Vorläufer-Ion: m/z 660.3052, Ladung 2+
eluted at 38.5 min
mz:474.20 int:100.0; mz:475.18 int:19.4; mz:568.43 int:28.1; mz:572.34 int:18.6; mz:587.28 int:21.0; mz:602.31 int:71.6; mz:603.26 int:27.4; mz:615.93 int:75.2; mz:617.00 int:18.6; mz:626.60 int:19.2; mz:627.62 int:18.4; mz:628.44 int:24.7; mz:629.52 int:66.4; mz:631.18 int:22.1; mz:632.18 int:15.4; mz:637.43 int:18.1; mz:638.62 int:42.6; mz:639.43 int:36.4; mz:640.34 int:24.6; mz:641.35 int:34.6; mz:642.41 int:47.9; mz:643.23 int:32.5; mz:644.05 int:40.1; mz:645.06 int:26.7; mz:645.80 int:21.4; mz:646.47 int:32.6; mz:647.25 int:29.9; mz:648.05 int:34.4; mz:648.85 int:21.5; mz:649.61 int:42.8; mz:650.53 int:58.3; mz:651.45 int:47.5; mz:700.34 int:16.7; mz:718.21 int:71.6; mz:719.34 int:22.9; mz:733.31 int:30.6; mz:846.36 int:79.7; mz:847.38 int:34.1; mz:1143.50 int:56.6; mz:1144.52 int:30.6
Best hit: AISEDAMKPAESA [0.90]
Modified residues: none | Chemical formula: C54H90N14O22S | Theoretical neutral mass: 1318.6075 Da | Share of listed intensity explained: 48% | Specificity: one end was not made by the enzyme | Stretches of unproven order: A1-I2, S3-A6, P9-E11, S12-A13
Fragment ions:
* 474.20 = y5
* 602.31 = y6 +K
* 733.31 = y7 +M
* 568.43 = y11^2+
* 587.28 = b6
* 718.21 = b7 +M
* 846.36 = b8 +K
* 1143.50 = b11 +PAE
* 572.34 = b11^2+
* 700.34 = b7-H2O
* 615.93 = b12^2+ or y12-H2O^2+
* 475.18 = y5 iso1
* 603.26 = y6 iso1
* 719.34 = b7 iso1
* 847.38 = b8 iso1
* 1144.52 = b11 iso1

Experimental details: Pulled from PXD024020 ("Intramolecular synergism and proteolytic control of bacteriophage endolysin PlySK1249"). Species in the dataset: Streptococcus agalactiae FSL S3-026 and Streptococcus dysgalactiae subsp. equisimilis SK1249. Peptidoglycan digests were filtered (5 kDa) and C18-desalted; gel bands and FASP-digested fractions were trypsin-digested. Nano-LC C18 reversed phase, data-dependent HCD on Q Exactive Plus or Orbitrap Fusion. enzyme=trypsin. MS2 resolution: low (0.5 m/z tolerance).